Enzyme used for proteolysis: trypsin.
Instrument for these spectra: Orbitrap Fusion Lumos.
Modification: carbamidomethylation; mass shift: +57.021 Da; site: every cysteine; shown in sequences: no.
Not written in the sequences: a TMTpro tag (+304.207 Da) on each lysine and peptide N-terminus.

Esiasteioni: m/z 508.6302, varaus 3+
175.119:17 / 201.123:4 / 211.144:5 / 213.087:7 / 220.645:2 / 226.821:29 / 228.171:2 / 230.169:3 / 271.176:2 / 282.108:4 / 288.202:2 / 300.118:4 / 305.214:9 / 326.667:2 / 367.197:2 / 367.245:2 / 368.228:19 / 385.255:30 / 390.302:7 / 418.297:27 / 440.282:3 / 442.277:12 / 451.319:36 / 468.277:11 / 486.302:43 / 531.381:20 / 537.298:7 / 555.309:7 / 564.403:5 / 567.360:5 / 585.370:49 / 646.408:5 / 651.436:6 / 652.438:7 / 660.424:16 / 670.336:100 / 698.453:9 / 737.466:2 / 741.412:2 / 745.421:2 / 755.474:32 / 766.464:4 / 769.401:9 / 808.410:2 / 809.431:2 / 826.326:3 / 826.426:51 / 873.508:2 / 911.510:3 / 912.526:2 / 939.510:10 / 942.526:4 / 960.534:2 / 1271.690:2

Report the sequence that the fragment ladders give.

The precursor m/z of 508.6302 at charge 3+ translates to a neutral mass of 1522.869 Da.

y ladder from the C-terminus, baseline water + proton = 19.018:
y1 175.119: +156.101 = R
y2 288.202: +113.083 = L/I
y3 385.255: +97.053 = P
y4 486.302: +101.047 = T
y5 585.370: +99.068 = V
y6 698.453: +113.083 = L/I
y7 755.474: +57.021 = G
From the end of the y ladder to the whole peptide (MH+): 768.40 = unidentified residues

b series, read from the N-terminus, beginning at a proton (1.007):
b1 468.277: +467.270 = Y with the terminal +304.21
b2 555.309: +87.032 = S
b3 670.336: +115.027 = D
b4 769.401: +99.065 = V
b5 826.426: +57.025 = G
b6 939.510: +113.084 = L/I

The spectrum is assigned to YSDVGLVTPLR, calculated mass 1522.868 Da. The steps do not tell L from I, so the letters chosen there are not shown by the ladders.

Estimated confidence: 99%
Peak annotations: 175.119 y1 +R, 288.202 y2 +L, 385.255 y3 +P, 486.302 y4 +T, 585.370 y5 +V, 698.453 y6 +L, 755.474 y7 +G, 468.277 b1 +Y, 555.309 b2 +S, 670.336 b3 +D, 769.401 b4 +V, 826.426 b5 +G, 939.510 b6 +L, 271.176 y2-NH3, 367.245 y3-H2O, 368.228 y3-NH3, 567.360 y5-H2O, 737.466 y7-H2O, 537.298 b2-H2O, 808.410 b5-H2O, 440.282 a1, 741.412 a4, 911.510 a6, 201.123 int VT, 211.144 int PL, 305.214 whole tag